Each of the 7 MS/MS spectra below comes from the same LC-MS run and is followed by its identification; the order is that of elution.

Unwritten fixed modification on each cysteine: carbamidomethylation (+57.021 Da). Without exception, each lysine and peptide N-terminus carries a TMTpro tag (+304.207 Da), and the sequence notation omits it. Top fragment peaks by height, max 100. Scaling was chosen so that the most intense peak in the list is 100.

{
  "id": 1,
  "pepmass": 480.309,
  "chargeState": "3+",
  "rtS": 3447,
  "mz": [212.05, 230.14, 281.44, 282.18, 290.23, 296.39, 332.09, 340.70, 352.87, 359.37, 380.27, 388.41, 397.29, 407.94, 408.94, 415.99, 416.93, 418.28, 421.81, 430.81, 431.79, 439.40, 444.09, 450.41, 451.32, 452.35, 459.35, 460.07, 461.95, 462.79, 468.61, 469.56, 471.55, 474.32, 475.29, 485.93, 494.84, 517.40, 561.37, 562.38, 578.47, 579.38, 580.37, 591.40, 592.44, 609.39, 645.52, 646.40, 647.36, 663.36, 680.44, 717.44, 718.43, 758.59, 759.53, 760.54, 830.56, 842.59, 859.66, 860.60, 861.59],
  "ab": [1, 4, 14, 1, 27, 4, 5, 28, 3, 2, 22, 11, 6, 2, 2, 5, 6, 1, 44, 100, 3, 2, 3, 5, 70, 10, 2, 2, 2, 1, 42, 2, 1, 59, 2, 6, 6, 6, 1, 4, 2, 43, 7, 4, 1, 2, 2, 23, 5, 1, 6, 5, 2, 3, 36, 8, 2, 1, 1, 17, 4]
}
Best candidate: LVELTQK (prob. 0.99)
Formula: C53[13C]14H117N11[15N]4O18 | Calculated monoisotopic mass: 1437.9052 Da | Explained intensity: 79% | Cleavages seen: 5 of 6
Marked peaks: 290.23 -> y2++ | 340.70 -> y3++ | 380.27 -> b4++ | 388.41 -> y4-H2O++ | 397.29 -> y4++ | 421.81 -> b5-H2O++ | 430.81 -> b5++ | 451.32 -> y1 | 452.35 -> y1 iso1 | 461.95 -> y5++ | 474.32 -> p-H2O+++ | 494.84 -> b6++ | 517.40 -> b2 | 562.38 -> y2-NH3 | 579.38 -> y2 | 580.37 -> y2 iso1 | 646.40 -> b3 | 647.36 -> b3 iso1 | 680.44 -> y3 | 759.53 -> b4 | 760.54 -> b4 iso1 | 860.60 -> b5 | 861.59 -> b5 iso1

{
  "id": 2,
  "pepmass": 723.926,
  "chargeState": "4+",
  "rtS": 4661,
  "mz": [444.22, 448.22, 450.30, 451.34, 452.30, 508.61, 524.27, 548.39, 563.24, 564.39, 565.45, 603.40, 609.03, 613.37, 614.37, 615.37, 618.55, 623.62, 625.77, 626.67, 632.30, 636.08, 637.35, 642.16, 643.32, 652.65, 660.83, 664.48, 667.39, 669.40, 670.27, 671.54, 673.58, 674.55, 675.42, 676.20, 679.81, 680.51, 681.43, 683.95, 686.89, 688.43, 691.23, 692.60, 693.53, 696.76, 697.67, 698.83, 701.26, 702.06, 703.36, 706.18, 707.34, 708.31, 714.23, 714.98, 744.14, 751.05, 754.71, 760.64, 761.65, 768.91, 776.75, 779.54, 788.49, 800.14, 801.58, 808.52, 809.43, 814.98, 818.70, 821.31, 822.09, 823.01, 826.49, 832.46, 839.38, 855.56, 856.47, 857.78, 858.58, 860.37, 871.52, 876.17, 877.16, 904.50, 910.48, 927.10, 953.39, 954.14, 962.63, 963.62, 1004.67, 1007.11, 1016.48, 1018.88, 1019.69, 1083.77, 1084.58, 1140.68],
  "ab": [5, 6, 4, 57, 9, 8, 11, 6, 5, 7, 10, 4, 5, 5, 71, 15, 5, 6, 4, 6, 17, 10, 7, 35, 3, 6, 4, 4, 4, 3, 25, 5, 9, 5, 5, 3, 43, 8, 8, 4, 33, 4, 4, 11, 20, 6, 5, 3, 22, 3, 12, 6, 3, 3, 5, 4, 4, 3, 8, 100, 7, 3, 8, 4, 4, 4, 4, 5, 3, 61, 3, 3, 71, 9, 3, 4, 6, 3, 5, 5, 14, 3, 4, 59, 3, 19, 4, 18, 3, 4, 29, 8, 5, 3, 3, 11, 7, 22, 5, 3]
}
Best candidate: GQNALVELQTQRPIALELYK (prob. 0.99)
Formula: C118[13C]14H220N30[15N]4O37 | Calculated monoisotopic mass: 2891.6730 Da | Explained intensity: 31% | Cleavages seen: 11 of 19 | Protein match: HBS1-like protein (HBS1L, Q9Y450) | Residues: 638-657 | Protein's organism: Homo sapiens
Marked peaks: 451.34 -> y1 | 452.30 -> y1 iso1 | 565.45 -> b8++ | 614.37 -> y2 | 615.37 -> y2 iso1 | 679.81 -> b10++ | 788.49 -> b5 | 822.09 -> b12++ | 856.47 -> y4 | 927.10 -> b14++ | 962.63 -> b15++ | 1016.48 -> b7 | 1083.77 -> b17++

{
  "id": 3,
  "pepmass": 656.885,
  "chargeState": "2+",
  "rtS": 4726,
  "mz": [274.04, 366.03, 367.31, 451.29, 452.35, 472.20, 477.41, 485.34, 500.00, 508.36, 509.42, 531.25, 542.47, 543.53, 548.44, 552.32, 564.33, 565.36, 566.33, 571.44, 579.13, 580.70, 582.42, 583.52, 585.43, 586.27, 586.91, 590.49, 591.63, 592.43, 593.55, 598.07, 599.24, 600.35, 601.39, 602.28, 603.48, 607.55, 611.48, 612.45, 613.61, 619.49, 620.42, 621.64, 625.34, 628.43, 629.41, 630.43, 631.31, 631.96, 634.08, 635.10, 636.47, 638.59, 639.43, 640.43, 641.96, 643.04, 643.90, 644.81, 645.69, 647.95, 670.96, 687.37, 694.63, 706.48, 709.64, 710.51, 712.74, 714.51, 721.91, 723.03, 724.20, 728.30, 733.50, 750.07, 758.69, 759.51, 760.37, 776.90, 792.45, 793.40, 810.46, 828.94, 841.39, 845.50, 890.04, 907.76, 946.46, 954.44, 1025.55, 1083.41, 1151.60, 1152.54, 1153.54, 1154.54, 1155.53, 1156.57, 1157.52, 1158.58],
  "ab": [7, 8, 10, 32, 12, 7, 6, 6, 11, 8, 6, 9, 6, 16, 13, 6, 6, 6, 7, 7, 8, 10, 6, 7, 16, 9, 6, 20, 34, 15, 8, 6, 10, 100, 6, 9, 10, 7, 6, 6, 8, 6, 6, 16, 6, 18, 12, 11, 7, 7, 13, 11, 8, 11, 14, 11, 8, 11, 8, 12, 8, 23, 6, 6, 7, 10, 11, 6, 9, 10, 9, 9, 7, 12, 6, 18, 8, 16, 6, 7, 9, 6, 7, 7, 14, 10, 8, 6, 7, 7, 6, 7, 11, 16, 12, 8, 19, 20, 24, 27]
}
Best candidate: YMELLALR (prob. 0.90)
Formula: C54[13C]7H102N12[15N]2O15S | Calculated monoisotopic mass: 1311.7545 Da | Explained intensity: 10% | Cleavages seen: 6 of 7 | Protein match: Myotubularin (MTM1, Q13496) | Residues: 557-564 | Protein's organism: Homo sapiens
Marked peaks: 472.20 -> y4 | 585.43 -> y5 | 599.24 -> b2 | 647.95 -> p-H2O++ | 714.51 -> y6 | 728.30 -> b3 | 841.39 -> b4 | 845.50 -> y7 | 954.44 -> b5 | 1025.55 -> b6

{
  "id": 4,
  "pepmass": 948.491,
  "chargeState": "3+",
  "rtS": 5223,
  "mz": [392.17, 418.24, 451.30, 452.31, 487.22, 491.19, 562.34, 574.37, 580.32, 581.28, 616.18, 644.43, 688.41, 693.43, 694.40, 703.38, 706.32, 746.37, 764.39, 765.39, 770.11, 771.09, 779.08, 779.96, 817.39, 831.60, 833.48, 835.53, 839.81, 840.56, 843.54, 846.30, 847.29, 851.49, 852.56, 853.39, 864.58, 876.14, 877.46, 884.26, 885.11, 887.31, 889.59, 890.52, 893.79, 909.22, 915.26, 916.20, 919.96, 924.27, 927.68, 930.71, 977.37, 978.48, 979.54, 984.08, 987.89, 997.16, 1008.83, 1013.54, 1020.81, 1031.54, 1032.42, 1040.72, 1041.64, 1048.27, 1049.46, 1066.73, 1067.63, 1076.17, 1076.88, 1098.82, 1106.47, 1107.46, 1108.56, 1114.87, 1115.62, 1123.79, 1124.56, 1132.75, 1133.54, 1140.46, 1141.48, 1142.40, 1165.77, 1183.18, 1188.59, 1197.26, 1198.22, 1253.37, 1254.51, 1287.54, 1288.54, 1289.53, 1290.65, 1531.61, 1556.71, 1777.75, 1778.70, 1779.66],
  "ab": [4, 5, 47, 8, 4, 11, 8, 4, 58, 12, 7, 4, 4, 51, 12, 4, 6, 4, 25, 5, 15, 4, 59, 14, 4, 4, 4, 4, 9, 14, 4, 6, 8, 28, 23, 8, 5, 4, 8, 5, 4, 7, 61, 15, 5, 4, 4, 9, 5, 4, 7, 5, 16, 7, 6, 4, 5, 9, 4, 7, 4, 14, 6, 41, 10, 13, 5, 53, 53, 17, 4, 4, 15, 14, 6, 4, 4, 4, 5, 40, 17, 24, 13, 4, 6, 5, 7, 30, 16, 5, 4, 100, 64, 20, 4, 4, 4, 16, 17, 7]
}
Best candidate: LGVENCYFPM[Oxidation]FVSQSALEK (prob. 0.99)
Formula: C116[13C]14H201N25[15N]4O37S2 | Calculated monoisotopic mass: 2842.4531 Da | Explained intensity: 64% | Cleavages seen: 15 of 18 | Protein match: Bifunctional glutamate/proline--tRNA ligase (EPRS1, P07814) | Residues: 1071-1089 | Protein's organism: Homo sapiens
Marked peaks: 418.24 -> b1 | 451.30 -> y1 | 452.31 -> y1 iso1 | 562.34 -> y2-H2O | 574.37 -> b3 | 580.32 -> y2 | 581.28 -> y2 iso1 | 693.43 -> y3 | 694.40 -> y3 iso1 | 703.38 -> b4 | 746.37 -> y4-H2O | 764.39 -> y4 | 765.39 -> y4 iso1 | 779.08 -> y11++ | 817.39 -> b5 | 833.48 -> y5-H2O | 839.81 -> b11++ | 851.49 -> y5 | 889.59 -> b12++ | 977.37 -> b6 | 978.48 -> b6 iso1 | 987.89 -> b14-H2O++ | 997.16 -> b14++ | 1031.54 -> b15-H2O++ | 1040.72 -> b15++ | 1066.73 -> y7 | 1076.17 -> b16++ | 1132.75 -> b17++ | 1140.46 -> b7 | 1141.48 -> b7 iso1 | 1197.26 -> b18++ | 1287.54 -> b8 | 1288.54 -> b8 iso1 | 1531.61 -> b10 | 1556.71 -> y11 | 1777.75 -> b12 | 1778.70 -> b12 iso1

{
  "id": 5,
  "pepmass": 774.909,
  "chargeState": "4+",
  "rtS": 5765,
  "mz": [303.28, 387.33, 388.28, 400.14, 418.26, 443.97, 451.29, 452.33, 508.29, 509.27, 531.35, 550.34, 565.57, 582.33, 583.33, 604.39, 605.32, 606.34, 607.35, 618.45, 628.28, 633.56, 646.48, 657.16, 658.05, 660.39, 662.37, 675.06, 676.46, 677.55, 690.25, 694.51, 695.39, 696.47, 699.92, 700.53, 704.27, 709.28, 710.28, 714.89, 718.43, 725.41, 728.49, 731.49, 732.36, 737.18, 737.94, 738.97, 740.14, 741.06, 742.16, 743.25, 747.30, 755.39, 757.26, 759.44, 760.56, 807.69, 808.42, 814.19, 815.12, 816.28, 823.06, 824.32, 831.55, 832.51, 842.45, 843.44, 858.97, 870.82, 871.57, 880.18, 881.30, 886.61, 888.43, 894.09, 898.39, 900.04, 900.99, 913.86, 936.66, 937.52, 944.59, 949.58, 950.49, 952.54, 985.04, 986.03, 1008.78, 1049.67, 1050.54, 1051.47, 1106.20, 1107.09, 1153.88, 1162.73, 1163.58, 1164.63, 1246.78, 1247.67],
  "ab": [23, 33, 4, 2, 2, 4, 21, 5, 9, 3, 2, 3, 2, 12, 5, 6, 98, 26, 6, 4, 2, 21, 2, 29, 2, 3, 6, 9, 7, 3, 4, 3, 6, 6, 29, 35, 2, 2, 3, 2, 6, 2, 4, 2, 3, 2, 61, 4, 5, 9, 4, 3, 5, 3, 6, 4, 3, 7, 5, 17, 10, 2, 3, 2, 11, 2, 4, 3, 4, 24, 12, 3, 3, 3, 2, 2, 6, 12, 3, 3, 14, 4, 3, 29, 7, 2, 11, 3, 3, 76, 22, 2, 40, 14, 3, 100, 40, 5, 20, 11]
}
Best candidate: ADGFGDNPFYHCLVAEILPAPGK (prob. 0.99)
Formula: C130[13C]14H216N30[15N]4O39S | Calculated monoisotopic mass: 3095.6036 Da | Explained intensity: 48% | Cleavages seen: 12 of 22 | Protein match: Thialysine N-epsilon-acetyltransferase (SAT2, Q96F10) | Residues: 43-65 | Protein's organism: Homo sapiens
Marked peaks: 303.28 -> y3++ | 387.33 -> y5++ | 451.29 -> y1 | 452.33 -> y1 iso1 | 508.29 -> y2 | 509.27 -> y2 iso1 | 605.32 -> y3 | 606.34 -> y3 iso1 | 676.46 -> y4 | 677.55 -> y4 iso1 | 695.39 -> b4 | 886.61 -> y6 | 900.04 -> b13++ | 936.66 -> y14++ | 949.58 -> b14++ | 985.04 -> b15++ | 1049.67 -> b16++ | 1106.20 -> b17++ | 1162.73 -> b18++ | 1246.78 -> b20++

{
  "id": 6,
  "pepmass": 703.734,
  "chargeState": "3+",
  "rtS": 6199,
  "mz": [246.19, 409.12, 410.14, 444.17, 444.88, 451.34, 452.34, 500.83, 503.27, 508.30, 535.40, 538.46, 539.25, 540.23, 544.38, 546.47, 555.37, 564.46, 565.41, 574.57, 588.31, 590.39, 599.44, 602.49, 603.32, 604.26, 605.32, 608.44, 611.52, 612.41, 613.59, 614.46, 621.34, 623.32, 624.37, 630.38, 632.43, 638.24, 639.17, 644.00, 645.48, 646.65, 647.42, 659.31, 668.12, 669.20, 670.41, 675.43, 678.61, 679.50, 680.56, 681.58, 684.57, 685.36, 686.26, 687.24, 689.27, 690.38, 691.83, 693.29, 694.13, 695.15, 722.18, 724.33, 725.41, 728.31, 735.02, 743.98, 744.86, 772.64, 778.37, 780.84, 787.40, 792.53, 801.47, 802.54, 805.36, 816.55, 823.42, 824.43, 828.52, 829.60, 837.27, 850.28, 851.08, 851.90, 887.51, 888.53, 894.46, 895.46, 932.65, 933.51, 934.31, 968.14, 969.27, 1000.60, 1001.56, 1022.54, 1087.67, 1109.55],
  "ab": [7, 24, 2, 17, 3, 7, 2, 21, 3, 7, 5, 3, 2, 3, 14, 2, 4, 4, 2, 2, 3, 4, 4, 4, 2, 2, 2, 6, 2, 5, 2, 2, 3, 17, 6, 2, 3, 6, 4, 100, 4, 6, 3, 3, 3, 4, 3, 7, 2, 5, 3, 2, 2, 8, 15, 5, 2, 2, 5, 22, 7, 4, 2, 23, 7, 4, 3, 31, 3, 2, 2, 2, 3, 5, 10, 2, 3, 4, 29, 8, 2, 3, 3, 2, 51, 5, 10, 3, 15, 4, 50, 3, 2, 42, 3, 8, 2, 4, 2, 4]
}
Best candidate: GLIDLALSQAVTDVYAR (prob. 0.99)
Formula: C88[13C]7H158N22[15N]2O29 | Calculated monoisotopic mass: 2108.1802 Da | Explained intensity: 71% | Cleavages seen: 13 of 16 | Protein match: Retinal-specific phospholipid-transporting ATPase ABCA4 (ABCA4, P78363) | Residues: 1844-1860 | Protein's organism: Homo sapiens
Marked peaks: 246.19 -> y2 | 409.12 -> y3 | 410.14 -> y3 iso1 | 444.17 -> b6++ | 500.83 -> b7++ | 508.30 -> y4 | 544.38 -> b8++ | 588.31 -> b3 | 605.32 -> y5-H2O | 623.32 -> y5 | 624.37 -> y5 iso1 | 644.00 -> b10++ | 685.36 -> b4-H2O | 693.29 -> b11++ | 724.33 -> y6 | 725.41 -> y6 iso1 | 743.98 -> b12++ | 801.47 -> b13++ | 805.36 -> y7-H2O | 816.55 -> b5 | 823.42 -> y7 | 824.43 -> y7 iso1 | 851.08 -> b14++ | 887.51 -> b6 | 888.53 -> b6 iso1 | 894.46 -> y8 | 895.46 -> y8 iso1 | 932.65 -> b15++ | 968.14 -> b16++ | 1000.60 -> b7 | 1001.56 -> b7 iso1 | 1022.54 -> y9 | 1087.67 -> b8 | 1109.55 -> y10

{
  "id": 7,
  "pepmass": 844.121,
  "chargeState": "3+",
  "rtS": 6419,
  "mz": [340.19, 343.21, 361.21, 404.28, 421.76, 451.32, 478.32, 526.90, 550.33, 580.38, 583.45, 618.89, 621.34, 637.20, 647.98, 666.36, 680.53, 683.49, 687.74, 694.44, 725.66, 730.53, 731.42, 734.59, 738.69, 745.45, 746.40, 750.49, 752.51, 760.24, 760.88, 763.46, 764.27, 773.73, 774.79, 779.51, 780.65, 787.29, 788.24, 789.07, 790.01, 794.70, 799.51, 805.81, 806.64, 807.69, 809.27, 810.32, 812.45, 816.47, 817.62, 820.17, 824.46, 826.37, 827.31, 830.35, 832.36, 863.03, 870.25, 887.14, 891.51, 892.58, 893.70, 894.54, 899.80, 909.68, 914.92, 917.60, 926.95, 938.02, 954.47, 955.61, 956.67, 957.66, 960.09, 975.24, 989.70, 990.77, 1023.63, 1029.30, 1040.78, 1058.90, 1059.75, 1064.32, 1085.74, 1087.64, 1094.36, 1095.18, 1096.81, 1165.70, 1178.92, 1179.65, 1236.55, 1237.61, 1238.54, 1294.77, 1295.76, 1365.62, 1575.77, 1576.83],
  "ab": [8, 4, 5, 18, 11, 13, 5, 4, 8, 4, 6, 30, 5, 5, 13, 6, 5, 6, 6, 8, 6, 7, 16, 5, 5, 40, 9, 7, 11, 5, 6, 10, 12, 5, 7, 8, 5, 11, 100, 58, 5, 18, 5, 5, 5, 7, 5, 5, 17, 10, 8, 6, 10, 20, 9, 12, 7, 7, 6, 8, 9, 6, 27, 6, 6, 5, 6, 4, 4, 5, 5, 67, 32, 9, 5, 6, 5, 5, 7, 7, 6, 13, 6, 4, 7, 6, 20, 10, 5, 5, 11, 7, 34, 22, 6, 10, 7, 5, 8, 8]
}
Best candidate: VPPFPLPLEPCTQEFLWR (prob. 0.90)
Formula: C115[13C]7H181N25[15N]2O29S | Calculated monoisotopic mass: 2529.3415 Da | Explained intensity: 43% | Cleavages seen: 10 of 17 | Protein match: General transcription factor 3C polypeptide 1 (GTF3C1, Q12789) | Residues: 32-49 | Protein's organism: Homo sapiens
Marked peaks: 343.21 -> y2-H2O | 361.21 -> y2 | 404.28 -> b1 | 421.76 -> b5++ | 580.38 -> b3-H2O | 618.89 -> y9++ | 621.34 -> y4 | 647.98 -> b9++ | 683.49 -> y10++ | 745.45 -> b4 | 746.40 -> b4 iso1 | 750.49 -> y5 | 779.51 -> y12-H2O++ | 788.24 -> y12++ | 824.46 -> b5-H2O | 893.70 -> y14++ | 955.61 -> b6 or b14++ | 1085.74 -> b16++ | 1165.70 -> b8 | 1178.92 -> b17++ | 1236.55 -> y9 | 1237.61 -> y9 iso1 | 1294.77 -> b9 | 1295.76 -> b9 iso1 | 1365.62 -> y10 | 1575.77 -> y12 | 1576.83 -> y12 iso1

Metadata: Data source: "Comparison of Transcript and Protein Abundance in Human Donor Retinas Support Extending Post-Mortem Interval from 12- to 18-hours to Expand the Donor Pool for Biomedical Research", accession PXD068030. The sample derives from Homo sapiens. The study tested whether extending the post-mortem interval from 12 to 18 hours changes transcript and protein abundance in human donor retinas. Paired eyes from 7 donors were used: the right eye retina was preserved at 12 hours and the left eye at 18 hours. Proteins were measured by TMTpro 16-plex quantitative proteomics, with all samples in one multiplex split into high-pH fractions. Recorded for this sample: material: retina (macular punch inferior to fovea); mixed in multiplex: post-mortem interval 12 h and 18 h, 7 donors; fraction: high pH fraction 31% acetonitrile. Digestion: trypsin. Spectra were recorded on Orbitrap Eclipse using CID fragmentation. Fragment tolerance: 0.5 m/z.